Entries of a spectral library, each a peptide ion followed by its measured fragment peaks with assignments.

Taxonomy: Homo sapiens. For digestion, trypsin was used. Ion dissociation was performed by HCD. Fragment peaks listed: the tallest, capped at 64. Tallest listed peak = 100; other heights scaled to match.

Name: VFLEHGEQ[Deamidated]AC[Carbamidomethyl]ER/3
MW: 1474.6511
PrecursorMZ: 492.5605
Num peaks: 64
110.072 24 Imm-H
120.082 67 Imm-F
129.053 3
129.103 11
130.087 2
136.076 9
155.082 2
171.150 18
173.129 2
175.120 15 y1
195.088 4 int HG
199.110 2
199.144 4
199.181 2
201.125 3
215.141 3
219.150 58 a2
233.166 14 int FL-CO
239.113 2 int EH-CO
247.146 21 b2
249.099 5 int EH-H2O
253.096 2
261.161 8 int FL
261.651 2
267.110 8 int EH
297.764 2
300.158 2
304.163 2 y2
314.175 3
315.207 2
380.195 13 int LEH
405.793 4
434.021 2
464.959 8
465.178 14
478.984 3
485.198 4 y8-H2O 2+
485.696 9
494.203 100 y8 2+
527.265 10 int FLEH
536.211 15
539.305 4
541.209 8
549.720 25 y9-H2O 2+
556.230 2
558.724 13 y9 2+
565.859 3
566.262 4
586.356 4
597.748 4
599.074 3
606.265 5 y10-H2O 2+
615.266 65 y10 2+
664.274 13 y5
688.803 78 y11 2+
766.334 3
784.341 23
786.327 3
793.325 13 y6
833.314 3 y7-NH3
850.339 74 y7
884.398 3
987.399 25 y8
1116.453 13
Confidence: confident